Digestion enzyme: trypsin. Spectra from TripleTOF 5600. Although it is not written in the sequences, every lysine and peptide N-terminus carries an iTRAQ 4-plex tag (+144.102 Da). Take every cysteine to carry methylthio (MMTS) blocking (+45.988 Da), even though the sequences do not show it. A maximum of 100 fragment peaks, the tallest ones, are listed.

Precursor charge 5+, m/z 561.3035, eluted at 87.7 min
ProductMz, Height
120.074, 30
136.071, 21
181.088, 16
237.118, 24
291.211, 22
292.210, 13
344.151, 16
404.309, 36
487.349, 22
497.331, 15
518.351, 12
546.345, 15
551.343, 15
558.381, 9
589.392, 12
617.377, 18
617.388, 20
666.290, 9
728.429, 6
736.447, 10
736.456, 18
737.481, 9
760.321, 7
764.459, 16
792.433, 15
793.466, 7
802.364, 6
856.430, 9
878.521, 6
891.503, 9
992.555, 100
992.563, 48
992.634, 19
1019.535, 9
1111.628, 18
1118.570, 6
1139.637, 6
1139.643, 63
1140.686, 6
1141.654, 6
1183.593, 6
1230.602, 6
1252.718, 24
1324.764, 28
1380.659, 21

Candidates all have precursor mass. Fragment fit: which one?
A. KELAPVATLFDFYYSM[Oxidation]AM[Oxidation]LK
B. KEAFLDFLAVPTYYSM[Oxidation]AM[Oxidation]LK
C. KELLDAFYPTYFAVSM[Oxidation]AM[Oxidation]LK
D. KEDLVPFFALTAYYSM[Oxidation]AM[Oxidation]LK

The answer is B, KEAFLDFLAVPTYYSM[Oxidation]AM[Oxidation]LK.

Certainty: confident, 99%
Fragment ions: b(6) (992.563), b(8) (1252.718), y(1) (291.211), y(10) (1380.659), b(3) (617.388), a(4) (736.456), b(4) (764.459), b(2) (546.345), y(3) (551.343), a(2) (518.351), a(3) (589.392), y(6) (856.430), y(8)-CH4SO (1118.570), b(7) (1139.637)